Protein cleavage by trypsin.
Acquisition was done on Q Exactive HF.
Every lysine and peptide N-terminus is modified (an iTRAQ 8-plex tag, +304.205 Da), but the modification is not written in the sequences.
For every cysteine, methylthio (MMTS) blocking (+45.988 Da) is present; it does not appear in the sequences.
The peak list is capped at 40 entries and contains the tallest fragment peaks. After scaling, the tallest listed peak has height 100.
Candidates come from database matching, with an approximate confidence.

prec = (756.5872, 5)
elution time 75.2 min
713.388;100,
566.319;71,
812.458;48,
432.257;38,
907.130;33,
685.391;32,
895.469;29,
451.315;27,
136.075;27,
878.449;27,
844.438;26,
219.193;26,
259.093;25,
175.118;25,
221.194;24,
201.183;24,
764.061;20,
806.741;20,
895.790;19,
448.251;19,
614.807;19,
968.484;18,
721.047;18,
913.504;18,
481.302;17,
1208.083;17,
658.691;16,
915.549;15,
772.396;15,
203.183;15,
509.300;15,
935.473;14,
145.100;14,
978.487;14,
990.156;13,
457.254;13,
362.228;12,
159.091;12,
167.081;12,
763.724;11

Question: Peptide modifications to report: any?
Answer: Yes. Modification(s): oxidation on M7.

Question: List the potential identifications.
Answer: {"GFGFVTM[Oxidation]STIEEADKAIETFNRYDISGR": 0.99}

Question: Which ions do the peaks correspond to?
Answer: y(1) (175.118), y(4) (432.257), y(10)++ (614.807), y(14)+++ (658.691), y(17)+++ (763.724), y(18)+++ (806.741), y(19)+++ (844.438), y(21)+++ (907.130), b(1) (362.228), b(2) (509.300), b(3) (566.319), b(4) (713.388), b(5) (812.458), b(6) (913.504), a(2) (481.302), a(4) (685.391), int EE (259.093), imm. Y (136.075), y(17)+++ 13C (764.061)